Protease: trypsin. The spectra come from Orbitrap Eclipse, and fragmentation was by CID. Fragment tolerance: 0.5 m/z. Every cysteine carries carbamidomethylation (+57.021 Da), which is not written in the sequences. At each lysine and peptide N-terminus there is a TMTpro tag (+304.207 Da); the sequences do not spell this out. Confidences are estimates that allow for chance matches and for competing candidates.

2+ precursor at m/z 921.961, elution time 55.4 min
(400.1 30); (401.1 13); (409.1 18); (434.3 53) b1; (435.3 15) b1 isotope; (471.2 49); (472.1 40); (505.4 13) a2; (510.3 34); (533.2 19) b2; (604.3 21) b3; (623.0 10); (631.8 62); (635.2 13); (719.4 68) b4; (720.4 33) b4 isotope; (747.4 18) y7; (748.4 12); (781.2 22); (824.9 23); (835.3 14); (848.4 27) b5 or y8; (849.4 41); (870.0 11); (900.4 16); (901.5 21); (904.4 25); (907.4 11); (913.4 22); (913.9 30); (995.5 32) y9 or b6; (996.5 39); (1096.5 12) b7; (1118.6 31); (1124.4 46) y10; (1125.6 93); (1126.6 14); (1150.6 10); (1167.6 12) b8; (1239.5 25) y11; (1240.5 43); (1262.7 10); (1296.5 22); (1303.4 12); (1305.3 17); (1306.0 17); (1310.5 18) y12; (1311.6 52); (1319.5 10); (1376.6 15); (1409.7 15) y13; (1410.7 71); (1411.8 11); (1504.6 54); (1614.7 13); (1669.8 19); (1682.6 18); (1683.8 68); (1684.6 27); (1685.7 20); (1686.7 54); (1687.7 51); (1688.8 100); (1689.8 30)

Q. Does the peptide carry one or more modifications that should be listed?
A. Modifications to report: none.

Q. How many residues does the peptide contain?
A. It has 14 residues.

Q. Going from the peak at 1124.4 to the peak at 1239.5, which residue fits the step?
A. Delta = 115.1; match: aspartate (D) (residue mass 115.0).

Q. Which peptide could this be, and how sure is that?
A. EVADEFTASTGQQR
Reliability: 99%
Competing matches: -

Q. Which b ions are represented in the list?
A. b1, b2, b3, b4, b7 and b8.